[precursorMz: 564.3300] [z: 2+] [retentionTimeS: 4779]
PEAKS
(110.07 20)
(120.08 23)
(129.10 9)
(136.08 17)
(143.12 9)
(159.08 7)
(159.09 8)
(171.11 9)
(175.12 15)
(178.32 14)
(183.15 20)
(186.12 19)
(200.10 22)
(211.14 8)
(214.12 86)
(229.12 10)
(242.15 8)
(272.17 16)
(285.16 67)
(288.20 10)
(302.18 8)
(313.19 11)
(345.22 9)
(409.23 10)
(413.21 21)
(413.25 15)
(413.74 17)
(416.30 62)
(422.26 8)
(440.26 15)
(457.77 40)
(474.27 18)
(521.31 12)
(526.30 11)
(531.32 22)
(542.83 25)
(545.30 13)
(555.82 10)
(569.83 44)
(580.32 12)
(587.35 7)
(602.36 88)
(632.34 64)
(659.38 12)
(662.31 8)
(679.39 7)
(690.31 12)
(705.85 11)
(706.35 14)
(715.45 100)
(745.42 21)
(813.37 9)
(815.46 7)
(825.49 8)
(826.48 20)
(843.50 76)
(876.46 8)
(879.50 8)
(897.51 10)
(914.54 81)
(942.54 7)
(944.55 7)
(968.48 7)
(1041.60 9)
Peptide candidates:
1) [Carbamyl]-GIAQLADLRK (prob. 0.85)
Modifications: carbamylation on the N-terminus
Calculated monoisotopic mass: 1126.6459 Da
Error: -0.4 ppm
Share of listed intensity explained: 60%
Bond coverage: 6 of 9
Precursor neutral mass: 1126.645 Da
Residues whose order the peaks leave open: G1-I2, L8-K10
Fragment ions: 129.10 y1-H2O | 186.12 a2 | 200.10 int AQ | 214.12 b2 | 229.12 int DL | 242.15 int QL | 285.16 b3 | 313.19 int IAQ | 413.21 b4 | 413.25 y7-H2O++ | 413.74 y7-NH3++ | 416.30 y3 | 422.26 y7++ | 457.77 y8++ | 526.30 b5 | 531.32 y4 | 555.82 precursor-NH3++ | 602.36 y5 | 715.45 y6 | 825.49 y7-H2O | 826.48 y7-NH3 | 843.50 y7 | 897.51 y8-NH3 | 914.54 y8

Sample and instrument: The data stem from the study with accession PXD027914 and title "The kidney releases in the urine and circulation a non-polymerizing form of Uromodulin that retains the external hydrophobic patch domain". The sample: organism: Homo sapiens; method: Orbitrap Fusion Lumos, trypsin digest, EThcD. Protease: trypsin. MS2 fragmentation method: HCD.